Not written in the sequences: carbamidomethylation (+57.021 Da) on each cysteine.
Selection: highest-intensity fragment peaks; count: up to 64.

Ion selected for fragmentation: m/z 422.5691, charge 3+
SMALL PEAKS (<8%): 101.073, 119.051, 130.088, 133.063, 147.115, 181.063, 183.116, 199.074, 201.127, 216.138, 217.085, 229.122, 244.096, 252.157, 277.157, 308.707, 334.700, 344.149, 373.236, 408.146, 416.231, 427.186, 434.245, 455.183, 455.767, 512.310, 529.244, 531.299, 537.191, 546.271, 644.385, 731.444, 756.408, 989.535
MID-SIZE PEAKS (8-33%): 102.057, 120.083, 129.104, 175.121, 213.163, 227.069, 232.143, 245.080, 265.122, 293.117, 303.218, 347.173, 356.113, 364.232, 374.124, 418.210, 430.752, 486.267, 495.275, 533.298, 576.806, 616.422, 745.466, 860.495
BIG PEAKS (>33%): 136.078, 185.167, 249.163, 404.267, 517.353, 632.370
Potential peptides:
- LYEDEVITKR (99%)
Mods: none
Chemical formula: C56H92N14O19
Calculated mass: 1264.6663 Da
Share of listed intensity explained: 73%
Bonds covered: 9 of 9
Residues the ladder does not order: none
Labelled peaks:
- 102.057: E immonium
- 136.078: Y immonium
- 175.121: y1
- 185.167: internal VI-28
- 201.127: internal EV-28
- 213.163: internal VI
- 217.085: internal ED-28
- 227.069: internal ED-18
- 229.122: internal EV
- 245.080: internal ED
- 249.163: a2
- 265.122: internal YE-28
- 277.157: b2
- 293.117: internal YE
- 303.218: y2
- 344.149: internal DEV
- 356.113: internal EDE-18
- 364.232: y6-18^2+
- 373.236: y6^2+
- 374.124: internal EDE
- 404.267: y3
- 408.146: internal YED
- 430.752: y7^2+
- 486.267: y8-18^2+
- 495.275: y8^2+
- 517.353: y4
- 537.191: internal YEDE
- 576.806: y9^2+
- 616.422: y5
- 745.466: y6
- 860.495: y7
- 989.535: y8

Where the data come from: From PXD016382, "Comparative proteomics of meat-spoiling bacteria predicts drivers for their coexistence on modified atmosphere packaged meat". Sample details: material: bacterial cells; medium: meat simulation medium; time: exponential growth phase. The proteins were cleaved with trypsin. The measurements used Q Exactive HF-X as the mass spectrometer and HCD for fragmentation.